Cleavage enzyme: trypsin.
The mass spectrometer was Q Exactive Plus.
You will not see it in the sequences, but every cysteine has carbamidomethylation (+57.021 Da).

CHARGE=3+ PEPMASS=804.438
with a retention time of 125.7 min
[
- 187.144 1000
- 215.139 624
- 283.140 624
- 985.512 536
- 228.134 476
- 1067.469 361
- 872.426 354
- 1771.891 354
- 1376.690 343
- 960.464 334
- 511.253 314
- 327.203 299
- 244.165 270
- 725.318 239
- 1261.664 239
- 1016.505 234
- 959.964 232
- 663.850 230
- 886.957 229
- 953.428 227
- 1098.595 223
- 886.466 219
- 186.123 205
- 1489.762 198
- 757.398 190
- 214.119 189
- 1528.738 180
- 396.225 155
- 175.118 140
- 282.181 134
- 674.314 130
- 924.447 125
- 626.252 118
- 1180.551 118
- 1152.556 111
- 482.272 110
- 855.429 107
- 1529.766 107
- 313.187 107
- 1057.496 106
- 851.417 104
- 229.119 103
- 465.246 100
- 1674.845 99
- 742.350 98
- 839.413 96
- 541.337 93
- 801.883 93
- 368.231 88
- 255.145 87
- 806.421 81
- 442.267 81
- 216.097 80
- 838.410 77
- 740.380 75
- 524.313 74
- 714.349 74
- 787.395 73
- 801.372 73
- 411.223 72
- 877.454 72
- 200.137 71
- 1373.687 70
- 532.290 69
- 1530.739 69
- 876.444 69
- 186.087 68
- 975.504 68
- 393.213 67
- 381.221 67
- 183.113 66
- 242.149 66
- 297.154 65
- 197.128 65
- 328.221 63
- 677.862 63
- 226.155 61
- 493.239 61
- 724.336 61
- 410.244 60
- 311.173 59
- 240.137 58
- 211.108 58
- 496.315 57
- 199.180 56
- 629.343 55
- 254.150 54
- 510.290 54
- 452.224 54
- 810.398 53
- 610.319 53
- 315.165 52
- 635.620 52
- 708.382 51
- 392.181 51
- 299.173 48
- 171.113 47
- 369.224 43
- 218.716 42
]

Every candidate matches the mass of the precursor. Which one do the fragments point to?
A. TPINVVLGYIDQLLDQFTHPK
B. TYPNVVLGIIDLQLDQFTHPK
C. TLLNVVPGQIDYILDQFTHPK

Best fit: C

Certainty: 99%
Peak annotations:
a2 187.14
b2-18 197.13
b2 215.14
y2-18 226.16
y2 244.17
VPG internal 254.15
PGQ internal 283.14
GQI internal 299.17
NVV internal 313.19
LNV internal 327.20
b3 328.22
y3 381.22
IDY internal 392.18
PGQI internal 396.23
b4 442.27
y4-17 465.25
y4 482.27
PGQID internal 511.25
b5-17 524.31
b5 541.34
y5 629.34
PGQIDY internal 674.31
y6-17 740.38
y6 757.40
y7 872.43
y15-18(2+) 877.45
y15(2+) 886.47
y8 985.51
y9 1098.60
y10 1261.66
y11 1376.69
y12 1489.76
y14 1674.85
y15 1771.89